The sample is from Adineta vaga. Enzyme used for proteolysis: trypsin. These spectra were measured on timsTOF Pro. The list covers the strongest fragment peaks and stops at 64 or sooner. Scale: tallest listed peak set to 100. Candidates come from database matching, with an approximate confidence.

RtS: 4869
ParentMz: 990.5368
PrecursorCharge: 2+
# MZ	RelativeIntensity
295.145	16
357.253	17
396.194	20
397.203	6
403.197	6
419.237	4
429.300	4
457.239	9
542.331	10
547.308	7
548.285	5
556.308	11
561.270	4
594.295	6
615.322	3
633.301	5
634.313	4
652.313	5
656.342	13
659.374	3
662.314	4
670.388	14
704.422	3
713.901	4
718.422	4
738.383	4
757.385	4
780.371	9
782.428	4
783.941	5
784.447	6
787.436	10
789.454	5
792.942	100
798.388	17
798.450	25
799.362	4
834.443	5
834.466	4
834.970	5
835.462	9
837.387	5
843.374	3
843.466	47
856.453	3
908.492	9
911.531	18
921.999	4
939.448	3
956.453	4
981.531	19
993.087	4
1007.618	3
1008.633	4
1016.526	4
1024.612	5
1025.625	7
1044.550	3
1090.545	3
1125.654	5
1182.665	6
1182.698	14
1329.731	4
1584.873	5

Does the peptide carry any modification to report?
No modifications to list.

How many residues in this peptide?
19 residues in total.

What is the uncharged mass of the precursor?
1979.059 Da, obtained as 2 × (m/z − 1.00728).

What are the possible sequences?
1) FFTPTGFGTLIQQGGAPIK - 0.99

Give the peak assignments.
295.145,b2
357.253,y3
396.194,b3
403.197,int(PTGF)
542.331,y6
561.270,int(PTGFGT)
594.295,b5
633.301,b6-H2O
670.388,y7
780.371,b7-H2O
783.941,y16-H2O 2+
784.447,y16-H2O 2+ M+1
792.942,y16 2+
798.388,b7
798.450,y8
834.466,y17-H2O 2+
834.970,y17-H2O 2+ M+1
837.387,b8-H2O
843.466,y17 2+
908.492,y18-NH3 2+
911.531,y9
956.453,b9
981.531,prec-H2O 2+
1024.612,y10
1125.654,y11
1182.698,y12
1584.873,y16

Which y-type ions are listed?
y3, y6, y7, y8, y9, y10, y11, y12, y16 and y17.

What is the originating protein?
Succinyl-CoA:3-ketoacid-coenzyme A transferase (EDS130_LOCUS6021, A0A813UJN3, Adineta ricciae), residues 147 to 165 (other genes whose proteins hold it: 6).